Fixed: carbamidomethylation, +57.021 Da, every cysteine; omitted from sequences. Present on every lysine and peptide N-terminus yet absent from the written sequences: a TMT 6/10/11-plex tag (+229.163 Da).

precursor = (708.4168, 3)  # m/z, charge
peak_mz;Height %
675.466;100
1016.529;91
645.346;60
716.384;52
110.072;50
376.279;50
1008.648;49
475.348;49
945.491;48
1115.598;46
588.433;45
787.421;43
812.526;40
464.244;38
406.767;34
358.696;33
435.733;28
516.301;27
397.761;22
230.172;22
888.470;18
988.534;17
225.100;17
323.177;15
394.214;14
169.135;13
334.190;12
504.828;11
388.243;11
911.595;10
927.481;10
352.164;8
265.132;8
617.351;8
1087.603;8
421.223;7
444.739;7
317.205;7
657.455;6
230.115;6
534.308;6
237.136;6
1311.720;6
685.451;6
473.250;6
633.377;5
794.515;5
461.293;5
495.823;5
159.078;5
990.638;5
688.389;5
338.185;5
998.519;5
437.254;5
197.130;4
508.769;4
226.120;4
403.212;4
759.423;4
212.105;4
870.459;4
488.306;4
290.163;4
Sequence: SAQEAATGAVPVHSLVK (confidence 0.99)
PTMs: only the fixed ones
Chemical formula: C88[13C]8H161N23[15N]2O28
Calculated monoisotopic mass: 2122.2152 Da
Protein match: Rhodanese domain protein (Dhaf_1508, B8FP35)
Protein positions: 315-331
Taxon: Desulfitobacterium hafniense
Observed mass: 2122.229 Da
Stretches of unproven order: none
Fragment ions: immonium H = 110.072, int TG = 159.078, int VP-28 = 169.135, int VP = 197.130, int ATG-18 = 212.105, int HS = 225.100, int ATG = 230.115, tag ion = 230.172, int VH = 237.136, b(1) = 317.205, int PVH = 334.190, int HSL = 338.185, y(1) = 376.279, b(2) = 388.243, y(5)-18(2+) = 397.761, y(5)(2+) = 406.767, int PVHS = 421.223, int VHSL = 437.254, y(2) = 475.348, a(3) = 488.306, y(7)-18(2+) = 495.823, y(7)(2+) = 504.828, b(3) = 516.301, int PVHSL = 534.308, y(3) = 588.433, a(4) = 617.351, int PVHSLV = 633.377, b(4) = 645.346, y(4)-18 = 657.455, y(4) = 675.466, a(5) = 688.389, b(5) = 716.384, a(6) = 759.423, b(6) = 787.421, y(5)-18 = 794.515, y(5) = 812.526, b(7)-18 = 870.459, b(7) = 888.470, y(6) = 911.595, b(8)-18 = 927.481, b(8) = 945.491, a(9) = 988.534, y(7)-18 = 990.638, b(9)-18 = 998.519, y(7) = 1008.648, b(9) = 1016.529, a(10) = 1087.603, b(10) = 1115.598, b(12) = 1311.720

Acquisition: Origin (species): Desulfitobacterium hafniense DCB-2. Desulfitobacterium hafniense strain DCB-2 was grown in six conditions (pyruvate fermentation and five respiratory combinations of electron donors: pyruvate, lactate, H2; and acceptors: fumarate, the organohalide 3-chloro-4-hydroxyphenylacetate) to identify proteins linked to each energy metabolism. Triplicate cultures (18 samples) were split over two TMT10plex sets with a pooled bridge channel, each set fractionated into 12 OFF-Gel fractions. Experimental condition: strain: DCB-2; material: cells; extract: OFF-Gel peptide fraction; fraction: 09. Digestion enzyme: trypsin. MS/MS on Orbitrap Fusion Lumos, fragmentation by HCD.